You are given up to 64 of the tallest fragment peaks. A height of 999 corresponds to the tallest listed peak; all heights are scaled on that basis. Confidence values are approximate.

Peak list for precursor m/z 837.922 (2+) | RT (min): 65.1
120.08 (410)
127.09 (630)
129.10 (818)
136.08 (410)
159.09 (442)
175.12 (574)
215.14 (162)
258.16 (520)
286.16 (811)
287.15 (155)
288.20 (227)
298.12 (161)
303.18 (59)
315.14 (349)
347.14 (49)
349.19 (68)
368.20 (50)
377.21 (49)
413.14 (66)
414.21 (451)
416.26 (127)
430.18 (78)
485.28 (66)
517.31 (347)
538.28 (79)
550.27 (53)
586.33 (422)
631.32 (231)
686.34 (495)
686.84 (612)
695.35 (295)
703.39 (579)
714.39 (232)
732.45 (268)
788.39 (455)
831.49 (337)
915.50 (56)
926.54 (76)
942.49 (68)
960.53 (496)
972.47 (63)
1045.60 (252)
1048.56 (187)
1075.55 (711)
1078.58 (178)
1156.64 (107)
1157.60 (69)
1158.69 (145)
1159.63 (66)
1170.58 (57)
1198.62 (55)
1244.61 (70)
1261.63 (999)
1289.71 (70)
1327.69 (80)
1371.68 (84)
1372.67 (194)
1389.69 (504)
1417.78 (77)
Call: VWQWDEKWTQLR - almost certain, 99%
Molecular formula: C79H111N21O20 | Theoretical neutral mass: 1673.8314 Da | Cleavages seen: 11 of 11 | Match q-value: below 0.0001 | Protein: Transcription elongation factor SPT6 (Supt6h, Q62383) | Residues: 396-407 | Observed mass: 1673.829 Da | Residues the ladder does not order: none
Explained peaks: 159.09 -> W immonium, 175.12 -> y(1), 258.16 -> a(2), 286.16 -> b(2), 288.20 -> y(2), 315.14 -> internal WQ, 414.21 -> b(3), 416.26 -> y(3), 517.31 -> y(4), 538.28 -> y(8)^2, 631.32 -> y(9)^2, 686.34 -> y(10)-18^2, 686.84 -> y(10)-17^2, 695.35 -> y(10)^2, 703.39 -> y(5), 788.39 -> y(11)^2, 831.49 -> y(6), 960.53 -> y(7), 1075.55 -> y(8), 1244.61 -> y(9)-17, 1261.63 -> y(9), 1371.68 -> y(10)-18, 1372.67 -> y(10)-17, 1389.69 -> y(10)

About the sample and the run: Source species: Mus musculus. Recorded for this sample: material: nuclear extract; extract: GFP-trap immunoprecipitate. Proteins were digested with trypsin. Fragmentation was carried out by HCD, with Q Exactive HF-X as the instrument.